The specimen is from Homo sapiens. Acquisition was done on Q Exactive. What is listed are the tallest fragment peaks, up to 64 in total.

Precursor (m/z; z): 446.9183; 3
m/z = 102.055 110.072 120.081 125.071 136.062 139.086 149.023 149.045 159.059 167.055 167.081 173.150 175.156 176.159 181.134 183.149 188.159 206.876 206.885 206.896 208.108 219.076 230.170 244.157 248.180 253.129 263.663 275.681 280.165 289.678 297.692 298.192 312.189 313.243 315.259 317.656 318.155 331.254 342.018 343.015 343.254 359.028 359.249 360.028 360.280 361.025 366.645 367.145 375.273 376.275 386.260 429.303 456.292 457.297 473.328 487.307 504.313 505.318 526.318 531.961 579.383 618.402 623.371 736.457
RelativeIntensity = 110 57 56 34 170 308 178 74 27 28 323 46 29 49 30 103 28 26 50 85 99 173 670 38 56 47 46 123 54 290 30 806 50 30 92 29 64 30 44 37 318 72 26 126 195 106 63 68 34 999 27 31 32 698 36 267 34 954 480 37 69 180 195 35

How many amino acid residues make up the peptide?
Residue count: 7.

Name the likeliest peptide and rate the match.
(+229.16)-LNS(+79.97)PLEK(+229.16), very high, 99%

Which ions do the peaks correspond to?
y1 at 376.28 | y2 at 505.32 | b2 at 457.30 | tag ion at 230.17 | b3-H3PO4 at 526.32 | b1 at 343.25 | y2-H2O at 487.31 | b4-H3PO4 at 623.37 | y3 at 618.40 | Imm-E at 102.06 | a1 at 315.26 | y2-H2O++ at 244.16 | b5-H3PO4 at 736.46 | a2 at 429.30 | y1-NH3 at 359.25